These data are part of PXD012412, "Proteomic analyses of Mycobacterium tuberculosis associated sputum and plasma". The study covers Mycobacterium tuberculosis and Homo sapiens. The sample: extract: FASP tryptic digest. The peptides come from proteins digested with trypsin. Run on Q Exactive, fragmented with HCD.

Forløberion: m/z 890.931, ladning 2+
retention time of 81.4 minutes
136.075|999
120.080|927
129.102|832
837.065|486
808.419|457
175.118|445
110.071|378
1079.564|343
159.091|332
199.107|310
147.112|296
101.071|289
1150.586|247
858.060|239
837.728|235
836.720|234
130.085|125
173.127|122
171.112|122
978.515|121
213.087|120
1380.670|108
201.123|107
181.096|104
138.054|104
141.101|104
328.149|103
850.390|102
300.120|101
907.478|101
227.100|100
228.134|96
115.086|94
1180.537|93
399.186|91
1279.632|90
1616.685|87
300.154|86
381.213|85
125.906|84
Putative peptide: TSDPTEATAVGAVEASFK, strong
PTMs: none
Chemical formula: C76H121N19O30
Matched intensity: 43%
Protein match: Pyruvate kinase PKM (PKM, P14618)
Location: 405-422
Organism: Homo sapiens
Observed mass: 1779.847 Da
Specificity: one end was not made by the enzyme
Identified fragments:
ion	m/z
immonium F	120.080
y1-H2O	129.102
y1-NH3	130.085
y1	147.112
int. AVG	228.134
int. AVE	300.154
int. PTE	328.149
y3	381.213
int. PTEA	399.186
y8	808.419
y9	907.478
y10	978.515
y11	1079.564
y12	1150.586
y13	1279.632
y14	1380.670